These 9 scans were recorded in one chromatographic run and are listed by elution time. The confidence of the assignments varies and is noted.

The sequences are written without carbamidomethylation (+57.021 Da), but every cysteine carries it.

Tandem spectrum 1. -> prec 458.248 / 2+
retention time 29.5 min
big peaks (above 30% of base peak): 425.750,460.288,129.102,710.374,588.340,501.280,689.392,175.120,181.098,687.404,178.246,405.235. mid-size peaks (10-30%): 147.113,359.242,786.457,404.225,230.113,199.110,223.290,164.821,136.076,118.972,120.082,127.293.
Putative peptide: EPTQTALR 99%
Fragment annotation:
y1: 175.120
y3: 359.242
y4: 460.288
y5: 588.340
y6: 689.392
y7: 786.457
a2: 199.110

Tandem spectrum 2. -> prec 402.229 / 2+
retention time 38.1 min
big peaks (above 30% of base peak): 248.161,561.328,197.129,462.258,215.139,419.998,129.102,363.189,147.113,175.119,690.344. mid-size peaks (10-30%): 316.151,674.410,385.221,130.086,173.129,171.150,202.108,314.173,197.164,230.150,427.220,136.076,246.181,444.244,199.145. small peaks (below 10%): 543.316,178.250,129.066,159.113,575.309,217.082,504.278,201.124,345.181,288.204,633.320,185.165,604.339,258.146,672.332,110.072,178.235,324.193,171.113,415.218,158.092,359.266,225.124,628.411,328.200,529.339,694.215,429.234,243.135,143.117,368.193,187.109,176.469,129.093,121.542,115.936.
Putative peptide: EIVVDTK 98%
Fragment annotation:
y1: 147.113
y2: 248.161
y3: 363.189
y4: 462.258
y5: 561.328
y6: 674.410
b2: 243.135
y1-H2O: 129.102
y1-NH3: 130.086
y2-H2O: 230.150
y3-H2O: 345.181
y4-H2O: 444.244
y5-H2O: 543.316
b2-H2O: 225.124
b3-H2O: 324.193
a2: 215.139
internal VV-CO: 171.150
internal VV: 199.145
internal DT: 217.082
internal VVD: 314.173
internal VDT: 316.151
internal VVDT: 415.218

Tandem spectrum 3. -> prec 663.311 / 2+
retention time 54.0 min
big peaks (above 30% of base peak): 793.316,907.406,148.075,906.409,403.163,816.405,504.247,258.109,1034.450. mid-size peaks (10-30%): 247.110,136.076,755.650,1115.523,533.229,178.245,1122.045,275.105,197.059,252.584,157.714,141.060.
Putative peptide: no peptide assigned

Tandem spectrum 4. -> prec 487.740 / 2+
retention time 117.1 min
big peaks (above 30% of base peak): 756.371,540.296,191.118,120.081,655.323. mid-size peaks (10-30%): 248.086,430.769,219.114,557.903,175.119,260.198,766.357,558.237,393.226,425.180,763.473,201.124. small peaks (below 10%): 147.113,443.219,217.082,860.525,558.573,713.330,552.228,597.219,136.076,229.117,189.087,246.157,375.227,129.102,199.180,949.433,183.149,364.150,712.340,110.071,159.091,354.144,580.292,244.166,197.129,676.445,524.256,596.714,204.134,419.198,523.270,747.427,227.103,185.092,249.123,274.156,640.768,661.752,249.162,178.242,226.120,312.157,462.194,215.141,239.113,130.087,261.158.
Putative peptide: unidentified

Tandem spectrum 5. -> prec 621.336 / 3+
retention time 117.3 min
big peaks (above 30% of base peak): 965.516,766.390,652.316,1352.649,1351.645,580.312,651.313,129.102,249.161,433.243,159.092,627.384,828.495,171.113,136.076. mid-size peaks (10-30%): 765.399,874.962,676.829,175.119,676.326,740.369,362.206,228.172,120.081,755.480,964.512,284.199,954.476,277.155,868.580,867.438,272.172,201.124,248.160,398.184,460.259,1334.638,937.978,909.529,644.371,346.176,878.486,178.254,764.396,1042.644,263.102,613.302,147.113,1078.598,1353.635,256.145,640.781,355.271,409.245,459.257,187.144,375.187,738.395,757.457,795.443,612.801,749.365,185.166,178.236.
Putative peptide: no confident match

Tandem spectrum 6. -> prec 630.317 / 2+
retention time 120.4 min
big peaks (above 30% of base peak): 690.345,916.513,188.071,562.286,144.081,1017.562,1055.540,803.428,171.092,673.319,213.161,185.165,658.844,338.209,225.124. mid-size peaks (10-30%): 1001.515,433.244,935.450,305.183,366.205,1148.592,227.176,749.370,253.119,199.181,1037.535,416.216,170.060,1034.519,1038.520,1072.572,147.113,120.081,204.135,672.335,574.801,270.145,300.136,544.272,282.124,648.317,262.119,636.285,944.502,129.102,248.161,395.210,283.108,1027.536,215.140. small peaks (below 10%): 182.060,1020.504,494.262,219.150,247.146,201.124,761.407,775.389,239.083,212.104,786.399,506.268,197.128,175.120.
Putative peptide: no reliable match

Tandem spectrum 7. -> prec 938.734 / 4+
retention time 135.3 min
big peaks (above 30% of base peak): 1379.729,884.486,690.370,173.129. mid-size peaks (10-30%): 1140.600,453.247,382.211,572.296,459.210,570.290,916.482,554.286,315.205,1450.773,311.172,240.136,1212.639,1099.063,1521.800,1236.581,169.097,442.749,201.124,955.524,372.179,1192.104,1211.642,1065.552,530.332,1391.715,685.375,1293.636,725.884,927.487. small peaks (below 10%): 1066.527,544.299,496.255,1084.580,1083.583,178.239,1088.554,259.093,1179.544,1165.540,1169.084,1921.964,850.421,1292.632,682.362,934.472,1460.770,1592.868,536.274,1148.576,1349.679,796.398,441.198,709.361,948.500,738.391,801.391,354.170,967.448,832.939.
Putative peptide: no reliable match

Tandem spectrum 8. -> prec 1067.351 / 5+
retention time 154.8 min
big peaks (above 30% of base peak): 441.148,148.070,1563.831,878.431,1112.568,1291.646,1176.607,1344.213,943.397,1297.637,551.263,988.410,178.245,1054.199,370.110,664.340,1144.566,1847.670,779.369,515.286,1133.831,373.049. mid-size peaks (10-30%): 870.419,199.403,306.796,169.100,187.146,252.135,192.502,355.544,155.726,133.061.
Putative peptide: unknown

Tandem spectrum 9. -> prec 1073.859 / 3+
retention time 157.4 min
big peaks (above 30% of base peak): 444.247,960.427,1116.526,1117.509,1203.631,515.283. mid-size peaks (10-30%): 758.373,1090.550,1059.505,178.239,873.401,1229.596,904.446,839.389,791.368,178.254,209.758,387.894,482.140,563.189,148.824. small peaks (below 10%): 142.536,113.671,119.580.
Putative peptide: no reliable match

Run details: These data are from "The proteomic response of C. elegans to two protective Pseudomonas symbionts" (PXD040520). The sample derives from Caenorhabditis elegans. The sample: material: whole body; genotype: wild type; treatment: Escherichia coli OP50 (control); time: 12 h post L4 (young adult); medium: peptone-free medium plates. Enzymatic digestion was performed using trypsin. Measured on Orbitrap Fusion Lumos (HCD).